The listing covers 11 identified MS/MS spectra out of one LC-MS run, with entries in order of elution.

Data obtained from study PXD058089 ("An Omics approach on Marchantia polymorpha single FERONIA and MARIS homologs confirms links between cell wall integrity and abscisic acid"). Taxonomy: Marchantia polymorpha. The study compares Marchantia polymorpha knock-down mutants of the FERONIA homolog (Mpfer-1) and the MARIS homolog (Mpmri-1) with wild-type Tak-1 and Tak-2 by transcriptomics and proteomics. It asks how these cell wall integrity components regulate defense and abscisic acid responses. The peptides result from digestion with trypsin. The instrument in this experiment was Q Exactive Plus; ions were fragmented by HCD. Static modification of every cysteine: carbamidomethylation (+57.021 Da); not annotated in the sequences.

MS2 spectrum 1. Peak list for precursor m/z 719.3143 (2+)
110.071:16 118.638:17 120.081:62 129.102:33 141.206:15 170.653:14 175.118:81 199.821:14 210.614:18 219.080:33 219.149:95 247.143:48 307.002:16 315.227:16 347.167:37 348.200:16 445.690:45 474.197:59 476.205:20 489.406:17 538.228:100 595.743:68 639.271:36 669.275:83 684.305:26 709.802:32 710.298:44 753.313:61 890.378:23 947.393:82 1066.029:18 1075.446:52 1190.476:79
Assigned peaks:
immonium H	110.071
immonium F	120.081
y1+	175.118
a2+	219.149
b2+	247.143
y3+	347.167
y7++	445.690
y8++	474.197
y4+	476.205
y10++	538.228
y11++	595.743
y5+	639.271
y12++	669.275
b7+	684.305
prec-H2O++	709.802
prec-NH3++	710.298
y6+	753.313
y7+	890.378
y8+	947.393
y10+	1075.446
y11+	1190.476
Putative IDs:
1. VFDGAGHNYEGDR isolated at M+1	near certain, 99%
Monoisotopic mass: 1435.6117 Da | Share of listed intensity explained: 84% | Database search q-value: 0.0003 | Observed mass: 1436.614 Da (M+1 peak)

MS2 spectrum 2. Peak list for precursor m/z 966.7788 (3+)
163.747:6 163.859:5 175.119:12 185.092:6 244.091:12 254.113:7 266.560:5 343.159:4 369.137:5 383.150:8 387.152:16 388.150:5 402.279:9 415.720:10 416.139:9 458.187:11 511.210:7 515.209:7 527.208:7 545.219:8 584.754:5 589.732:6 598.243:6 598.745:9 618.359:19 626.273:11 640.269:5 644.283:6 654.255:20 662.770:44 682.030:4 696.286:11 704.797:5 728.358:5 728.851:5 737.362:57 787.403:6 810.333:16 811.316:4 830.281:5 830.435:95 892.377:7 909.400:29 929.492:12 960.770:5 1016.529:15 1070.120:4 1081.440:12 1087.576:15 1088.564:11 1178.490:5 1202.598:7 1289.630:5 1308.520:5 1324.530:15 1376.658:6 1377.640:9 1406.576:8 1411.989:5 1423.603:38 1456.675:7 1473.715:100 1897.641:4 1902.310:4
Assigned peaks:
y1+	175.119
internal PS	185.092
internal NE	244.091
internal NEV	343.159
b3+	383.150
internal PSSD	387.152
y3+	402.279
y7++	415.720
internal GDNE	416.139
internal DNEV	458.187
b4+	511.210
internal PSSDAS	545.219
b11-NH3++	589.732
b11++	598.243
b11++ iso1	598.745
y5+	618.359
b12-NH3++	654.255
b12++	662.770
b6+	696.286
y14-H2O++	728.358
y14-NH3++	728.851
y14++	737.362
b7+	810.333
y7+	830.435
b8-NH3+	892.377
b8+	909.400
y8+	929.492
y9+	1016.529
b10+	1081.440
y10+	1087.576
y11+	1202.598
y12+	1289.630
b12+	1324.530
y13+	1376.658
b13-NH3+	1406.576
b13+	1423.603
y14-NH3+	1456.675
y14+	1473.715
Putative IDs:
1. NMHQNANVGDNEVPSSDASVPDTDVKR isolated at M+2	near certain, 99%
Monoisotopic mass: 2895.3053 Da | Share of listed intensity explained: 82% | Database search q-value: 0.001 | Observed mass: 2897.315 Da (M+2 peak)

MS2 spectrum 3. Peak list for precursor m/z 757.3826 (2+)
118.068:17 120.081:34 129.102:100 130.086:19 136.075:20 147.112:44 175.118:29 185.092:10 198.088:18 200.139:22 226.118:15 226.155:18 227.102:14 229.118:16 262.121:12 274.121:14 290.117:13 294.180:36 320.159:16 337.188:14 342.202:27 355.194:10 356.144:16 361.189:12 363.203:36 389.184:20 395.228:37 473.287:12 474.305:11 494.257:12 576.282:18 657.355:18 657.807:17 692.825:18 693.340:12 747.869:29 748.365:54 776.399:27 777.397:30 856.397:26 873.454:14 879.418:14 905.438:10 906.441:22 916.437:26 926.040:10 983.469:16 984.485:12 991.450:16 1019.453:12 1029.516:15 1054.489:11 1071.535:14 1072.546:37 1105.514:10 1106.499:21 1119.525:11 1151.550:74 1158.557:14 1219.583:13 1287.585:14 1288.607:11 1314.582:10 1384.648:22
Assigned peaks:
immonium F	120.081
y1-H2O+	129.102
y1-NH3+	130.086
immonium Y	136.075
y1+	147.112
b2+	226.155
y2+	294.180
b3-H2O+	337.188
b3+	355.194
internal PEE	356.144
y3+	395.228
y5+	657.355
y12++	692.825
prec-H2O++	747.869
prec-NH3++	748.365
b8+	856.397
y8+	916.437
b9+	1019.453
y9+	1029.516
y10+	1158.557
b11+	1219.583
y11+	1287.585
y12+	1384.648
Putative IDs:
1. KPEELGSDYVTFK isolated at M+1	near certain, 99%
Monoisotopic mass: 1511.7508 Da | Share of listed intensity explained: 45% | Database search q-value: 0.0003 | Observed mass: 1512.751 Da (M+1 peak)

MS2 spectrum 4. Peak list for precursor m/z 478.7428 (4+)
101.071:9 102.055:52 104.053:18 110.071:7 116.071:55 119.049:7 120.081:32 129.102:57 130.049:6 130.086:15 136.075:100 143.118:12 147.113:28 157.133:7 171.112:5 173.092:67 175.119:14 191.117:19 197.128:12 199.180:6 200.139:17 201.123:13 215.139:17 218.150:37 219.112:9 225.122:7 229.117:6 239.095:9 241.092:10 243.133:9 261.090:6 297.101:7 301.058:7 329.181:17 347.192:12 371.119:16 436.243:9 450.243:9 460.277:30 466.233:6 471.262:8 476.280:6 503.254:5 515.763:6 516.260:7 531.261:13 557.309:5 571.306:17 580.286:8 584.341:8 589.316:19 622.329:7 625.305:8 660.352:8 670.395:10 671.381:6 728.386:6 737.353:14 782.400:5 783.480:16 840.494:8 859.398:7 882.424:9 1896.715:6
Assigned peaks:
immonium E	102.055
immonium M	104.053
y1-H2O+	129.102
y1-NH3+	130.086
immonium Y	136.075
y1+	147.113
b2+	200.139
y2-NH3+	201.123
y2+	218.150
y3-H2O+	329.181
y3+	347.192
b8++	450.243
y4+	460.277
b9++	515.763
b9++ iso1	516.260
y5-H2O+	571.306
b10++	580.286
y5+	589.316
b7-H2O+	782.400
Putative IDs:
1. AKDDKIEVMEYELEAK isolated at M+1	near certain, 99%
Monoisotopic mass: 1909.9343 Da | Share of listed intensity explained: 47% | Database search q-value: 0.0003 | Observed mass: 1910.942 Da (M+1 peak)

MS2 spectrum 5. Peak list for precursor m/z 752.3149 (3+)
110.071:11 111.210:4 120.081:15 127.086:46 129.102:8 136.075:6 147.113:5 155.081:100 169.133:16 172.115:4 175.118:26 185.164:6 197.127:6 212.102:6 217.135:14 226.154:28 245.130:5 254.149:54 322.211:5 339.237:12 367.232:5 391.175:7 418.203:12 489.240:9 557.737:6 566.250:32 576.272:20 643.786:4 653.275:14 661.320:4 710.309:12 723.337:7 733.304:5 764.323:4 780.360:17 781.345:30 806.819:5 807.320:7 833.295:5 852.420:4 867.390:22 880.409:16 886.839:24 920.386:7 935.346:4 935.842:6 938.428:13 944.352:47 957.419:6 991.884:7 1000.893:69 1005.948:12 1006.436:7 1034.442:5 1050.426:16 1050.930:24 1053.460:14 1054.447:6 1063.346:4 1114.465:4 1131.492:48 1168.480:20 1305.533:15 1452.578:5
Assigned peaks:
immonium H	110.071
immonium F	120.081
a2+	127.086
b2+	155.081
internal PV-CO	169.133
y1+	175.118
internal PV	197.127
a3+	226.154
b3+	254.149
a4+	339.237
b4+	367.232
y4+	418.203
y5+	489.240
y6+	576.272
y13++	653.275
y7+	723.337
y8+	780.360
y15++	806.819
y15++ iso1	807.320
y9+	867.390
y16++	886.839
y17-H2O++	935.346
y17-NH3++	935.842
y10+	938.428
y17++	944.352
y18-H2O++	991.884
y18++	1000.893
y19++	1050.426
y19++ iso1	1050.930
y11+	1053.460
y12+	1168.480
y13+	1305.533
Putative IDs:
1. GPVLDCCFHDDASGFSAGADR isolated at M+1	near certain, 99%
Monoisotopic mass: 2252.9215 Da | Share of listed intensity explained: 70% | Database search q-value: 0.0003 | Observed mass: 2253.923 Da (M+1 peak)

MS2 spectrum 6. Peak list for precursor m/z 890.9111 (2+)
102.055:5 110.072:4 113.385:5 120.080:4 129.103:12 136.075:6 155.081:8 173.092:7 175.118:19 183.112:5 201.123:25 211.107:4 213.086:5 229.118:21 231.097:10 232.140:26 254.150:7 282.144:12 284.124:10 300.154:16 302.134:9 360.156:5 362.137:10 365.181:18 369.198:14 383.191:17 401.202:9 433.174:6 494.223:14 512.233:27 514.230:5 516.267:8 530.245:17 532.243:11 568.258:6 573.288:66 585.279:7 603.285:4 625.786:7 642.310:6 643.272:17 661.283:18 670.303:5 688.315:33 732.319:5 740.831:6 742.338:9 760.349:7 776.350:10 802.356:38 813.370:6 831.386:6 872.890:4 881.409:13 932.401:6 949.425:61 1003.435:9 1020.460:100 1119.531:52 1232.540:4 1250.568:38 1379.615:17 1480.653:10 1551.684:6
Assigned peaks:
a1+	102.055
immonium H	110.072
immonium F	120.080
internal AT-H2O	155.081
internal AT	173.092
y1+	175.118
a2+	201.123
b2-H2O+	211.107
internal TE-H2O	213.086
b2+	229.118
internal TE	231.097
y2+	232.140
b3-H2O+	282.144
internal ATE-H2O	284.124
b3+	300.154
internal ATE	302.134
internal EMV	360.156
internal TEM	362.137
y3+	369.198
b4-H2O+	383.191
b4+	401.202
internal ATEM	433.174
b5-H2O+	512.233
y4+	516.267
b5+	530.245
y5+	573.288
y11++	625.786
b6-H2O+	643.272
b6+	661.283
y6+	688.315
y13-NH3++	732.319
y13++	740.831
b7-H2O+	742.338
b7+	760.349
y14++	776.350
y7+	802.356
b8+	831.386
prec-H2O++	881.409
y8-NH3+	932.401
y8+	949.425
y9-NH3+	1003.435
y9+	1020.460
y10+	1119.531
y11+	1250.568
y12+	1379.615
y13+	1480.653
y14+	1551.684
Putative IDs:
1. EVATEMVAFNN(deam)GFHGR isolated at M+1	very likely, 90%
Monoisotopic mass: 1778.8046 Da | Share of listed intensity explained: 87% | Observed mass: 1779.808 Da (M+1 peak)

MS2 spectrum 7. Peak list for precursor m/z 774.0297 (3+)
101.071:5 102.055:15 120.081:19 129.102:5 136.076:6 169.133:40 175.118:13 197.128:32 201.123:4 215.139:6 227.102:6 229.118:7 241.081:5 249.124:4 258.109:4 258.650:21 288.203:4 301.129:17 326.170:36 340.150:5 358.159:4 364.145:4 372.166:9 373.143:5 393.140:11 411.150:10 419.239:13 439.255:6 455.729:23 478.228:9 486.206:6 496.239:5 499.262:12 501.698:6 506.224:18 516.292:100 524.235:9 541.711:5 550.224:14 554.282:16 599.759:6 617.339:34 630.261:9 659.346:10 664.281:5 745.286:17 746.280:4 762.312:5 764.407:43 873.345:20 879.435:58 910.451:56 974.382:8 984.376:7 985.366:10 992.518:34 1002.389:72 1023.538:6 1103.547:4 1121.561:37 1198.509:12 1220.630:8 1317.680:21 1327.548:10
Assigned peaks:
immonium Q	101.071
immonium E	102.055
immonium F	120.081
immonium Y	136.076
internal PV-CO	169.133
y1+	175.118
internal PV	197.128
internal VE-CO	201.123
internal EP	227.102
internal VE	229.118
internal FT	249.124
internal QE	258.109
y4++	258.650
b2+	301.129
internal EPV	326.170
internal ELD-H2O	340.150
internal ELD	358.159
b7-H2O++	364.145
b3+	372.166
y3+	419.239
internal PVEL	439.255
b4+	486.206
y4-NH3+	499.262
b9++	501.698
y4+	516.292
b10-NH3++	541.711
b10++	550.224
internal PVELD	554.282
b11++	599.759
y5+	617.339
b6+	630.261
y11++	659.346
b12++	664.281
b7+	745.286
y6+	764.407
b8+	873.345
y7+	879.435
b9-H2O+	984.376
b9-NH3+	985.366
y8+	992.518
b9+	1002.389
y9-H2O+	1103.547
y9+	1121.561
b11+	1198.509
y10+	1220.630
y11+	1317.680
b12+	1327.548
Putative IDs:
1. YHANGSDQEPVELDFTPPFR isolated at M+1	near certain, 99%
Monoisotopic mass: 2318.0604 Da | Share of listed intensity explained: 82% | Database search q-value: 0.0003 | Observed mass: 2319.067 Da (M+1 peak)

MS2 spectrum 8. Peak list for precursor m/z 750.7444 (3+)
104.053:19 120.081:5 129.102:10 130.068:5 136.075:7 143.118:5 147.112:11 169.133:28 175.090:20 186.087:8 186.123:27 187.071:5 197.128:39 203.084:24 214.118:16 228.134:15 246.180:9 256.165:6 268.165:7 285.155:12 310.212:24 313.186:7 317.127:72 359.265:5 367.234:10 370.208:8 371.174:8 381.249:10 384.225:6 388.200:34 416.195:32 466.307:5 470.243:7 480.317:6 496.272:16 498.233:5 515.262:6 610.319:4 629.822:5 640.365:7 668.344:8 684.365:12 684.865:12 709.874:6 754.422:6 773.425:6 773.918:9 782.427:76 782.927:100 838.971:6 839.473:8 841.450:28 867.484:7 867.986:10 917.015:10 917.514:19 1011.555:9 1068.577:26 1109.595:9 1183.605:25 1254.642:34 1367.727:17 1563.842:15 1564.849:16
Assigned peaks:
immonium M	104.053
y1-H2O+	129.102
y1+	147.112
internal PV-CO	169.133
a2+	175.090
internal AN	186.087
internal NV-CO	186.123
internal AD	187.071
internal PV	197.128
b2+	203.084
internal NV	214.118
internal GGI	228.134
y2+	246.180
internal VVG	256.165
internal GIP	268.165
internal ANV	285.155
internal IPV	310.212
internal NVV	313.186
b3+	317.127
y3+	359.265
internal VGIP	367.234
internal NVVG	370.208
internal PVIA	381.249
internal ANVV	384.225
a4+	388.200
b4+	416.195
internal PVIAD	496.272
b5-NH3+	498.233
b5+	515.262
b7-NH3+	668.344
y14++	684.365
y14++ iso1	684.865
y7+	754.422
y16-H2O++	773.425
y16-NH3++	773.918
b8+	782.427
y17++	838.971
y17++ iso1	839.473
y8+	841.450
y18++	867.484
y18++ iso1	867.986
y19++	917.015
y19++ iso1	917.514
y10+	1011.555
y11+	1068.577
y12+	1183.605
y13+	1254.642
y14+	1367.727
y16+	1563.842
y16+ iso1	1564.849
Putative IDs:
1. MANVVGIPVIADGGISNSGHIVK isolated at M+2	near certain, 99%
Monoisotopic mass: 2247.2045 Da | Share of listed intensity explained: 83% | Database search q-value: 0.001 | Observed mass: 2249.211 Da (M+2 peak)

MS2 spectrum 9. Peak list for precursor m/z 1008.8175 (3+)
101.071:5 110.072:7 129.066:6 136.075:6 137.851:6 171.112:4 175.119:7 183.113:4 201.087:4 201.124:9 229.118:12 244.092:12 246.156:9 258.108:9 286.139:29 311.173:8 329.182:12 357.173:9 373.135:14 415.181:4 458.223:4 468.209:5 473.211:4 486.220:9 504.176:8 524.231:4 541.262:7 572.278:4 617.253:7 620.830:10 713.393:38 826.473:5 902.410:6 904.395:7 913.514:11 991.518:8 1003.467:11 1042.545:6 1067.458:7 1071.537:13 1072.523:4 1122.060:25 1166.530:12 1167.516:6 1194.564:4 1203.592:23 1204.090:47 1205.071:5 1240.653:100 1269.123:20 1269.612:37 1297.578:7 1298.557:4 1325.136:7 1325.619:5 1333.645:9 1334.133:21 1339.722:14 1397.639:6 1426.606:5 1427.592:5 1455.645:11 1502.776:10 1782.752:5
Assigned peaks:
immonium Q	101.071
immonium H	110.072
internal GA	129.066
immonium Y	136.075
internal GL	171.112
y1+	175.119
internal AE	201.087
a2+	201.124
b2+	229.118
internal DGA	244.092
y2+	246.156
internal GAE	258.108
b3+	286.139
a4+	329.182
b4+	357.173
internal DGAE	373.135
internal PTES	415.181
a5+	458.223
b5-H2O+	468.209
internal ATHY	473.211
b5+	486.220
b6+	617.253
y11++	620.830
y6+	713.393
y7+	826.473
y8+	913.514
y18++	991.518
y9+	1042.545
y19++	1071.537
y20++	1122.060
y21++	1203.592
y21++ iso1	1204.090
y11+	1240.653
y22++	1269.123
y23++	1333.645
y12+	1339.722
y13+	1502.776
Putative IDs:
1. LDGAEMYTCGLATHYVPTESLPQLEAR isolated at M+2	near certain, 99%
Monoisotopic mass: 3021.4212 Da | Share of listed intensity explained: 71% | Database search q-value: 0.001 | Observed mass: 3023.431 Da (M+2 peak)

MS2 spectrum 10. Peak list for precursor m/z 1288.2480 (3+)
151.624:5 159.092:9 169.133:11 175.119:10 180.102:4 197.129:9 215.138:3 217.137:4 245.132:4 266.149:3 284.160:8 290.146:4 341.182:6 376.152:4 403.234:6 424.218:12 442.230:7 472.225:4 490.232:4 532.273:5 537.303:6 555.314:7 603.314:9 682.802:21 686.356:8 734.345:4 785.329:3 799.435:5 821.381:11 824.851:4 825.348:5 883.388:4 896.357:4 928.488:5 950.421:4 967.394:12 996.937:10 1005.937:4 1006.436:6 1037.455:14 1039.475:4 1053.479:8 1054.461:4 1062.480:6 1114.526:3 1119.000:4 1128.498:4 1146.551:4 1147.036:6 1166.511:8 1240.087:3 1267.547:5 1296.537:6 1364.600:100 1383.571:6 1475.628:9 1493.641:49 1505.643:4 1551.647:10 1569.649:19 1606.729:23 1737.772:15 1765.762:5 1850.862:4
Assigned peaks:
immonium W	159.092
y1+	175.119
b2-CH4SO+	197.129
internal TL	215.138
internal LM-CO	217.137
internal LM	245.132
internal PVS-H2O	266.149
internal PVS	284.160
y2+	290.146
internal PVSG	341.182
b3+	376.152
y3+	403.234
internal PVSGT	442.230
y4+	532.273
internal PVSGTL	555.314
y5+	603.314
y12++	682.802
y6+	734.345
b13++	785.329
y7+	821.381
b14-H2O++	824.851
b14-H2O++ iso1	825.348
b15++	883.388
b7+	896.357
y8+	950.421
b8+	967.394
b18-H2O++	996.937
b18++	1005.937
b18++ iso1	1006.436
y9+	1037.455
y19-H2O++	1039.475
b19-H2O++	1053.479
b19++	1062.480
b20-H2O++	1119.000
y11+	1267.547
b11+	1296.537
y12+	1364.600
b12+	1383.571
y13-H2O+	1475.628
y13+	1493.641
b13-CH4SO+	1505.643
b13-H2O+	1551.647
b13+	1569.649
y14+	1606.729
y15+	1737.772
b15+	1765.762
y16+	1850.862
Putative IDs:
1. LM(ox)DYGYHAPTMSWPVSGTLMIEPTESESMAELDR isolated at M+2	very likely, 85%
2. LMDYGYH(ox)APTMSWPVSGTLMIEPTESESMAELDR isolated at M+2	long shot, 15%
Same sequence; the site is what is uncertain.
Monoisotopic mass: 3859.7089 Da | Share of listed intensity explained: 83% | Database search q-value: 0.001 | Observed mass: 3861.722 Da (M+2 peak)

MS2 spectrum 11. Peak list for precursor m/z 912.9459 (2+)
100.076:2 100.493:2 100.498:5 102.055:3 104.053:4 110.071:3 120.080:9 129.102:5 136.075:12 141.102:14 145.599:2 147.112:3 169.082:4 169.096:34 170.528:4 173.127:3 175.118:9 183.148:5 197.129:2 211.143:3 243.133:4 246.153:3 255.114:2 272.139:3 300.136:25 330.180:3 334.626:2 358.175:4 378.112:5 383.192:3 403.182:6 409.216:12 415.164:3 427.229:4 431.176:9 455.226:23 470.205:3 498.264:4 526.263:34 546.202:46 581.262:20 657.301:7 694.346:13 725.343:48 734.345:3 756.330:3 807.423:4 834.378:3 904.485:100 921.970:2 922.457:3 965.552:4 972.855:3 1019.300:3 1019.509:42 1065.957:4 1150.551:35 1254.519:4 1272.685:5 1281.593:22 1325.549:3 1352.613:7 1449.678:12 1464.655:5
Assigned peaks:
immonium M	104.053
immonium F	120.080
immonium Y	136.075
internal PA-CO	141.102
internal PA	169.096
y1+	175.118
internal PI-CO	183.148
internal VP	197.129
internal PI	211.143
y2+	246.153
internal PAM	300.136
b3-NH3+	358.175
internal MMD	378.112
y3+	409.216
internal PAMM	431.176
b4-NH3+	455.226
b5-NH3+	526.263
internal PAMMD	546.202
y5+	581.262
b6-NH3+	657.301
y6+	694.346
y13++	725.343
y7+	807.423
y8+	904.485
y9+	1019.509
y10+	1150.551
y11+	1281.593
y12+	1352.613
y13+	1449.678
Putative IDs:
1. QFVPAMMDPILGDYAR isolated at M+1	near certain, 98%
Monoisotopic mass: 1822.8746 Da | Share of listed intensity explained: 83% | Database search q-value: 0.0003 | Observed mass: 1823.877 Da (M+1 peak)